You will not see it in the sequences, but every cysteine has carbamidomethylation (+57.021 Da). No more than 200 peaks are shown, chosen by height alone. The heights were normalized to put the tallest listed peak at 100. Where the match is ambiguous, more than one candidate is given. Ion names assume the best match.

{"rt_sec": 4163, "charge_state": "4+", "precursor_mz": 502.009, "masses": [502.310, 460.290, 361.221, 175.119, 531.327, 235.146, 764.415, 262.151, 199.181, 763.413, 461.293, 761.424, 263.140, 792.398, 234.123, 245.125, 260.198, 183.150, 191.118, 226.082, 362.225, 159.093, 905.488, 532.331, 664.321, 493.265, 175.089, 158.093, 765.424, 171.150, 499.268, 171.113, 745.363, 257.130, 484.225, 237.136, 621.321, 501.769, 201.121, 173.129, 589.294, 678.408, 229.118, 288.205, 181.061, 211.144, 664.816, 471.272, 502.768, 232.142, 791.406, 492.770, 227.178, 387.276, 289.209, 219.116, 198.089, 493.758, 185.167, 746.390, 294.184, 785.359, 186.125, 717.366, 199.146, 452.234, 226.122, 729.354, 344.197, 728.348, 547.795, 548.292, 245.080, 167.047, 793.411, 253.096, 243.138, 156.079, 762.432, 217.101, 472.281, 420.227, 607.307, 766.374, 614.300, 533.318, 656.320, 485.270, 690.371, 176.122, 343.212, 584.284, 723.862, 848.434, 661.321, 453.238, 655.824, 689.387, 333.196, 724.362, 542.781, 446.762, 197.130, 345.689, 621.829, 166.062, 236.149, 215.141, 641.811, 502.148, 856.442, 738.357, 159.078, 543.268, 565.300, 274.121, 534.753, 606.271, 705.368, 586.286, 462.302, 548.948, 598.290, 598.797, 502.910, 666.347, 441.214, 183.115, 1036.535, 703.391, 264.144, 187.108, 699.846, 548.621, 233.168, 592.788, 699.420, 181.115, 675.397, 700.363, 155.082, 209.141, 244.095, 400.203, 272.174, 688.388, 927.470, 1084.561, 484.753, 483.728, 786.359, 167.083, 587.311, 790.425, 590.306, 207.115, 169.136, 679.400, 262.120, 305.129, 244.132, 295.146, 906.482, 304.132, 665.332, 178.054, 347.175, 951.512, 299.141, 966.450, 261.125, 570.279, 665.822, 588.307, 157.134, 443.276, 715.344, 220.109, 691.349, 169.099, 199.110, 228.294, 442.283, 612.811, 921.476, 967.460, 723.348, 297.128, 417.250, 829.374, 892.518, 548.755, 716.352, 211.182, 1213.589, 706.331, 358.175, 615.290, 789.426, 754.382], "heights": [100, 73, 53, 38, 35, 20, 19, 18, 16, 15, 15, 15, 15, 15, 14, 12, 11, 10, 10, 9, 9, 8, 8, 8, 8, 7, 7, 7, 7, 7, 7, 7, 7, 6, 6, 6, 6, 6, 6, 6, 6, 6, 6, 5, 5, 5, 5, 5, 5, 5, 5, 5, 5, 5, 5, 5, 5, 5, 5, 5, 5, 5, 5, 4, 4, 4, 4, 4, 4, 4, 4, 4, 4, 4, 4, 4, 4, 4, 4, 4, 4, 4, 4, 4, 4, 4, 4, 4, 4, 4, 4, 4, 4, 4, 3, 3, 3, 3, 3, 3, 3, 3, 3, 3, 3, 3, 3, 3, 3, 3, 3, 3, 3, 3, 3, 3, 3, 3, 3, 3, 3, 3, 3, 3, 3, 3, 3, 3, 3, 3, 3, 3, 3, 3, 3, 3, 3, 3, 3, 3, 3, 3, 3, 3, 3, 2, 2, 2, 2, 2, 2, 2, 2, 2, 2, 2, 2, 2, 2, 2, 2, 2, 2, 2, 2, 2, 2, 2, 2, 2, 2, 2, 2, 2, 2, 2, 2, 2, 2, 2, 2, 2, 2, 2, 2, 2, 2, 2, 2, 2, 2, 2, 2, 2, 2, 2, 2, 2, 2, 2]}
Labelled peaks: y4 = 460.290, y3 = 361.221, y1 = 175.119, y5 = 531.327, a2 = 235.146, y2 = 262.151, y4 13C = 461.293, b2 = 263.140, internal NF-CO = 234.123, b2-H2O = 245.125, internal FA-CO = 191.118, internal EN-H2O = 226.082, y3 13C = 362.225, y5 13C = 532.331, b12^2+ = 664.321, y1-NH3 = 158.093, internal VV-CO = 171.150, b4 = 499.268, internal AV = 171.113, y14-NH3^2+ = 745.363, internal VH = 237.136, y6 = 678.408, internal LD = 229.118, a4 = 471.272, internal FA = 219.116, internal GK = 186.125, internal VV = 199.146, y8-H2O^2+ = 452.234, b13-NH3^2+ = 729.354, b3-H2O = 344.197, b7 = 728.348, internal DE = 245.080, internal HD = 253.096, b11^2+ = 607.307, b5 = 614.300, b9^2+ = 485.270, y1 13C = 176.122, y3-H2O = 343.212, b10^2+ = 542.781, a2 13C = 236.149, b8 = 856.442, b15^3+ = 548.948, b11-H2O^2+ = 598.290, b11-H2O^2+ 13C = 598.797, b2 13C = 264.144, internal VS = 187.108, y3^2+ = 181.115, internal VH-CO = 209.141, internal EN = 244.095, internal YVH = 400.203, b10 = 1084.561, internal NF = 262.120, b9-H2O = 951.512, internal VS-H2O = 169.099, y4-H2O = 442.283, y8 = 921.476, internal FAVV = 417.250, b11 = 1213.589, internal DGGK = 358.175
Interpretation: VYVHDGGKLDENFAVVSR, 0.99
Modified residues: none | Calculated monoisotopic mass: 2004.0065 Da | Intensity explained: 43% | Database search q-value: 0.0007 | Measured neutral mass: 2004.007 Da

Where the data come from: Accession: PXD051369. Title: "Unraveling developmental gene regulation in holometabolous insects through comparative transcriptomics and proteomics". Organism of origin: Bombyx mori. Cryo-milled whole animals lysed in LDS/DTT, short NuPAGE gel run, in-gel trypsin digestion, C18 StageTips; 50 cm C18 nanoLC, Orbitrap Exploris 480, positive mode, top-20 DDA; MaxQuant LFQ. Sample details: material: whole animal; time: pupa, day 3 post-pupation; stage: pupa. Enzymatic digestion was performed using trypsin. Acquisition details: instrument Orbitrap Exploris 480, fragmentation HCD.